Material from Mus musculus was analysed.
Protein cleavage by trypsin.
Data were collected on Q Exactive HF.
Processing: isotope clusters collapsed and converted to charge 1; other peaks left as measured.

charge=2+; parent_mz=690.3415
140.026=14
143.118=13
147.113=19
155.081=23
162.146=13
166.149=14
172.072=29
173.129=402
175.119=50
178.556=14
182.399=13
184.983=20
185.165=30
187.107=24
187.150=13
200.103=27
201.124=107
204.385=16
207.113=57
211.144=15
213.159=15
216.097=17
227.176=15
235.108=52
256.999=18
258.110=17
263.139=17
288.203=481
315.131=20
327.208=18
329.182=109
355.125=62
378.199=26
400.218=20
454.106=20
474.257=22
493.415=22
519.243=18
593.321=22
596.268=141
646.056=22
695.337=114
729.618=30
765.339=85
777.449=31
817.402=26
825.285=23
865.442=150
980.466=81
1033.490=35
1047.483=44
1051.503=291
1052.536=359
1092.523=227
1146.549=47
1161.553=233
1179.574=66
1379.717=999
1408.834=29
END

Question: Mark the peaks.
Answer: a2 at 173.129 | y10 at 1051.503 | y11-H2O at 1161.553 | y8 at 865.442 | y5 at 596.268 | y6 at 695.337 | b3 at 329.182 | b2 at 201.124 | y9 at 980.466 | y11 at 1179.574 | b11 at 1146.549 | y10-H2O at 1033.490 | y4 at 378.199 | int(QAD) at 315.131 | b4 at 400.218 | y1 at 147.113

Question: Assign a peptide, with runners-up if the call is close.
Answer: SIQADGLVW(+31.99)GSSK (90%)

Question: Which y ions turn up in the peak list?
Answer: y1, y4, y5, y6, y8, y9, y10 and y11.

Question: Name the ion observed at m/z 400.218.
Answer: The peak at m/z 400.218 is b4: the first 4 residues (SIQA), charge 1+.